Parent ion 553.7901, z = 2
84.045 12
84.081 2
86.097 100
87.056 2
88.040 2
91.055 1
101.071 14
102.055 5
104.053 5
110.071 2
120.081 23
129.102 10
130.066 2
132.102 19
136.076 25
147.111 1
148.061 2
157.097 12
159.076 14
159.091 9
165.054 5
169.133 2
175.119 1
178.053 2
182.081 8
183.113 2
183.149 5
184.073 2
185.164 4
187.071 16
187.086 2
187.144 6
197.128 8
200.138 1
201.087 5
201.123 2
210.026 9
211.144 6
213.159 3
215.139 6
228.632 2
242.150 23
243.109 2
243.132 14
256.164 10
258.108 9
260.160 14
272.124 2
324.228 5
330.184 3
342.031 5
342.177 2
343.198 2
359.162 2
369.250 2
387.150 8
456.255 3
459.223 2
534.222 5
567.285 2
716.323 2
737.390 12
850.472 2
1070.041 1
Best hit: DAAEFVTIQL
Match confidence: secure
Mods: none | Elemental formula: C50H79N11O17 | Error: +0.1 ppm | Cleavages seen: 6 of 9 | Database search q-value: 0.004 | Protein: Vitellogenin (NEMVEDRAFT_v1g205229, A7S177) | Protein positions: 1115-1124 | Termini: one end was not made by the enzyme | Order not fixed by the main ion series: D1-A2, V6-I8
Peak annotations: 84.045 [imm(E-H2O)] | 86.097 [imm(L/I)] | 88.040 [a1] | 101.071 [imm(Q)] | 102.055 [imm(E)] | 120.081 [imm(F)] | 132.102 [y1] | 159.076 [a2] | 183.113 [VT-H2O internal] | 187.071 [b2] | 187.144 [TI-CO internal] | 197.128 [TI-H2O internal] | 201.087 [AE internal] | 201.123 [VT internal] | 215.139 [TI internal] | 242.150 [y2-H2O] | 243.132 [y2-NH3] | 258.108 [b3] | 260.160 [y2] | 272.124 [AAE internal] | 343.198 [TIQ internal] | 387.150 [b4] | 534.222 [b5] | 716.323 [b7-H2O]

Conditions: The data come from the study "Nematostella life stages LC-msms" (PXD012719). The sample is from Nematostella vectensis. Protease: trypsin. Spectra from Q Exactive. The software merged each recognised isotope cluster into one peak at charge 1.